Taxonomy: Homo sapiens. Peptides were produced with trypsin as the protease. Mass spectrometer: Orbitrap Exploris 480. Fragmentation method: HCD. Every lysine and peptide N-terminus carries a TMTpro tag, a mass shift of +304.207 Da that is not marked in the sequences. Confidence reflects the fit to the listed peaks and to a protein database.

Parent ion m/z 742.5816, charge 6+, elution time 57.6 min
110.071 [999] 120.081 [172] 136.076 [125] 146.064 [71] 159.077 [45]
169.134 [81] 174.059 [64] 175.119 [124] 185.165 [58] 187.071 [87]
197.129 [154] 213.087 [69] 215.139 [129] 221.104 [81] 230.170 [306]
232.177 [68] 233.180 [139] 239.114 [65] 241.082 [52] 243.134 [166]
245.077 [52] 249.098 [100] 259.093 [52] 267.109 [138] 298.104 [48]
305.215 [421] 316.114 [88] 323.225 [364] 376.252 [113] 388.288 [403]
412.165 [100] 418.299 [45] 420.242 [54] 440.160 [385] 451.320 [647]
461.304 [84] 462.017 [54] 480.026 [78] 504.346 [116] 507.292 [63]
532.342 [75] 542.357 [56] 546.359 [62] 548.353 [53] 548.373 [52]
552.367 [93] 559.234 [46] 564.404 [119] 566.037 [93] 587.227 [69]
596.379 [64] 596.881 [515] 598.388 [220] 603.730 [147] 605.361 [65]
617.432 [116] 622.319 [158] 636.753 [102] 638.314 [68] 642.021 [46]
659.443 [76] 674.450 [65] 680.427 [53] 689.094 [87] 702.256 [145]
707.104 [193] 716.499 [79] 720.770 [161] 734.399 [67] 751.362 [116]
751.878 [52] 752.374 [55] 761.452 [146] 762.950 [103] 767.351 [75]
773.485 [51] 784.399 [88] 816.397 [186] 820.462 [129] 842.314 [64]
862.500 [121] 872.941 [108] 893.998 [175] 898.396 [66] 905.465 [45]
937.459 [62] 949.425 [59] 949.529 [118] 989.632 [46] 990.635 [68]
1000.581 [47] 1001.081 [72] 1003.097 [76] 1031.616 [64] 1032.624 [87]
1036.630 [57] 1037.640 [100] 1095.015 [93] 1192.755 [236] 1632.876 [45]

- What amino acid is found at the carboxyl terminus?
  K, lysine.

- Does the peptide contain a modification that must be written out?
  Yes. To report: oxidation on M5.

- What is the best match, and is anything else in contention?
  AMDEM(ox)NGKEIEGEEIEIVLAKPPDKK, 98%

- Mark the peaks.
  305.215	intact tag
376.252	b1
451.320	y1
507.292	b2
542.357	y6 3+
548.353	y4 2+
566.037	y7 3+
596.881	y5 2+
603.730	y8 3+
622.319	b3
636.753	y9 3+
674.450	y10 3+
751.362	b4
898.396	b5
1192.755	y5

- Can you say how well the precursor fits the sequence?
  The calculated m/z equals 742.5876; accordingly, the error equals -8.0 ppm.

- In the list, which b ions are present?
  b1, b2, b3, b4 and b5.

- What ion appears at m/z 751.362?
  The peak at m/z 751.362 belongs to b4, i.e. the first 4 residues (AMDE), charge 1+.

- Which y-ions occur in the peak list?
  y1, y4, y5, y6, y7, y8, y9 and y10.